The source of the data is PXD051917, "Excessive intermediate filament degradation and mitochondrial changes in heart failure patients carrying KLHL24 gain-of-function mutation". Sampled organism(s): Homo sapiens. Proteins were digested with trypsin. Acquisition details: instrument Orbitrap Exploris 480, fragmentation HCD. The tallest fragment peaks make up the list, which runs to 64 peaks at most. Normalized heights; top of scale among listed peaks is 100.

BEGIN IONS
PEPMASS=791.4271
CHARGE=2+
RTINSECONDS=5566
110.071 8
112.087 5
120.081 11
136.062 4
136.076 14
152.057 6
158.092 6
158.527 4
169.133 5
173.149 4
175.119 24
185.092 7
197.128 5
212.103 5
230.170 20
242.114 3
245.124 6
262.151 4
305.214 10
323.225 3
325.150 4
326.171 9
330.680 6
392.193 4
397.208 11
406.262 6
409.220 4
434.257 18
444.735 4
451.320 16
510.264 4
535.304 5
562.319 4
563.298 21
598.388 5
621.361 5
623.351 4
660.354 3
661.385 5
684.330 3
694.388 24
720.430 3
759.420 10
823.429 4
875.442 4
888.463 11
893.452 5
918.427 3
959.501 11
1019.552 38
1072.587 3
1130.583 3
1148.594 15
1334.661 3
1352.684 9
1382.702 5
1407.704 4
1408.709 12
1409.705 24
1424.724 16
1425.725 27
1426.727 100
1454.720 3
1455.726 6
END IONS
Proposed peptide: [TMTpro]-EEPVEALTFSR (prob. 99%)
Formula: C64[13C]7H113N15[15N]2O23
Calculated mass: 1580.8371 Da
Precursor error: +1.6 ppm
Explained intensity: 43%
Source protein: Latent-transforming growth factor beta-binding protein 1 (LTBP1, Q14766)
Position in protein: 778-788
Organism: Homo sapiens
Assignments:
112.087 imm R-NH3
120.081 imm F
158.092 y(1)-NH3
175.119 y(1)
245.124 y(2)-NH3
262.151 y(2)
305.214 tag ion
326.171 EPV internal
392.193 y(3)-NH3
397.208 PVEA internal
406.262 a(1)
409.220 y(3)
434.257 b(1)
510.264 y(4)
535.304 a(2)
563.298 b(2)
623.351 y(5)
660.354 b(3)
694.388 y(6)
759.420 b(4)
823.429 y(7)
888.463 b(5)
959.501 b(6)
1019.552 y(9)
1072.587 b(7)
1130.583 y(10)-H2O
1148.594 y(10)